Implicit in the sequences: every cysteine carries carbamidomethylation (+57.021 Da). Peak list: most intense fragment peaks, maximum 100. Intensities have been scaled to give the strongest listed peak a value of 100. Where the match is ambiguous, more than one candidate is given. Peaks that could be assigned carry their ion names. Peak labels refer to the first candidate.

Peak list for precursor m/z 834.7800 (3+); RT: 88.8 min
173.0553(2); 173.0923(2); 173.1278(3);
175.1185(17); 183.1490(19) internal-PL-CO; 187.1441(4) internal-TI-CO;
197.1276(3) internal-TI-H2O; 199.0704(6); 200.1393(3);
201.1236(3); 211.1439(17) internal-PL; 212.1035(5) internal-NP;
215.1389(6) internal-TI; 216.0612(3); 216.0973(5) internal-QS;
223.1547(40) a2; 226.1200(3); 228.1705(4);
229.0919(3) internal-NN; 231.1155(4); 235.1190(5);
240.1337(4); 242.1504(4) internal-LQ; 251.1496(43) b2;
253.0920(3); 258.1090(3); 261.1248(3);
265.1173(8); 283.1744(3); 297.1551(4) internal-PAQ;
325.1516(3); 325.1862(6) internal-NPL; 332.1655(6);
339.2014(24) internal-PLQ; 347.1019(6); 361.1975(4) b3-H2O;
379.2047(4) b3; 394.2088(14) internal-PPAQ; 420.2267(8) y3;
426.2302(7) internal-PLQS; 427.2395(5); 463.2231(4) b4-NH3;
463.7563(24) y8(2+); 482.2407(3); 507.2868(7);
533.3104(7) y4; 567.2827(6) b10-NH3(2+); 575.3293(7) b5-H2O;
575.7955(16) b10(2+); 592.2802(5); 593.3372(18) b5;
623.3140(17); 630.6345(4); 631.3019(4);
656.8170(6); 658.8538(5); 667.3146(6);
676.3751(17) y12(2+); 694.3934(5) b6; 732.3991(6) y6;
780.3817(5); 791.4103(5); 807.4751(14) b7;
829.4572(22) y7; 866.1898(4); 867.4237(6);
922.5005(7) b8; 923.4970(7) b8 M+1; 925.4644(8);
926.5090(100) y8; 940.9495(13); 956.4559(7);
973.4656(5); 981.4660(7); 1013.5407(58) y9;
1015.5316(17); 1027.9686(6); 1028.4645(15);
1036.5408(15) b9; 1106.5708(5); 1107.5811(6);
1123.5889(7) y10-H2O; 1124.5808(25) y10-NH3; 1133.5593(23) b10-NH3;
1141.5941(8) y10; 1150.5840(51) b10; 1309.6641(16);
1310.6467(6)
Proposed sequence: HLQTITLDNNPLQSPPAQICIK with an M+1 precursor
Reliability: very likely
Alternative assignments: none
Formula: C109H181N31O34S; Monoisotopic mass: 2500.3108 Da; Intensity explained: 70%; Bond coverage: 15 of 21; Protein's organism: Homo sapiens; Order not fixed by the main ion series: H1-L2, T4-I5, P11-L12, A17-Q18, C20-K22

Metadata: Taxon: Homo sapiens. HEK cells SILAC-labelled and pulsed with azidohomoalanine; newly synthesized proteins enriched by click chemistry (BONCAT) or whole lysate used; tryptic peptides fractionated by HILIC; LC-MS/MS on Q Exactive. Recorded for this sample: material: cultured cells; fraction: HILIC fraction 14. Proteolytic enzyme: trypsin. The method of fragmentation was HCD.